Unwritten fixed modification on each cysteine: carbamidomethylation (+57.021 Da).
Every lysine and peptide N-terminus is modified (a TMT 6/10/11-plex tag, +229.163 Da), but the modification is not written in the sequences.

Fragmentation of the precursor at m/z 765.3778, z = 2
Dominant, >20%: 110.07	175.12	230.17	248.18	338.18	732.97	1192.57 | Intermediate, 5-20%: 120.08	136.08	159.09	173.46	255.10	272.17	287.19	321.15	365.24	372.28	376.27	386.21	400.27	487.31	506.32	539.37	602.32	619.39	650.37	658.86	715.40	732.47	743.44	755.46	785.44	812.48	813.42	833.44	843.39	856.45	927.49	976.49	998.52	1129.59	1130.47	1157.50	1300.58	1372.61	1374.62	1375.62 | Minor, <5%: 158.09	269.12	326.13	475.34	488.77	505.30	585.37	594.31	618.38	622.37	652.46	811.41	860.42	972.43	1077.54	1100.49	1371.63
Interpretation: GISYYYTDYR
Confidence: confident, 99%
Mods: only the fixed ones; Molecular formula: C69[13C]4H101N14[15N]O21; Calculated monoisotopic mass: 1528.7401 Da; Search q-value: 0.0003; Protein match: Putative cell wall protein (CTHT_0072510, G0SFX7); Residues: 308-317; Species: Chaetomium thermophilum; Neutral mass: 1528.741 Da
Ion assignments: 136.08 -> imm(Y), 158.09 -> y1-NH3, 175.12 -> y1, 230.17 -> cleaved tag, 287.19 -> b1, 321.15 -> y2-NH3, 338.18 -> y2, 372.28 -> a2, 400.27 -> b2, 487.31 -> b3, 622.37 -> a4, 650.37 -> b4, 785.44 -> a5, 813.42 -> b5, 976.49 -> b6, 1077.54 -> b7, 1130.47 -> y8, 1192.57 -> b8

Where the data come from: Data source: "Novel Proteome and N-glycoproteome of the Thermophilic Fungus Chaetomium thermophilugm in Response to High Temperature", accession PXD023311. Derived from Thermochaetoides thermophila. The sample: strain: CGMCC 3.17990; material: mycelium; medium: CCM medium; time: 3 days growth; temperature: 30, 50 and 55 °C mixed in one TMT set; fraction: 8. Proteolysis was carried out with trypsin. Peptides were fragmented with HCD and the spectra were recorded on Q Exactive Plus.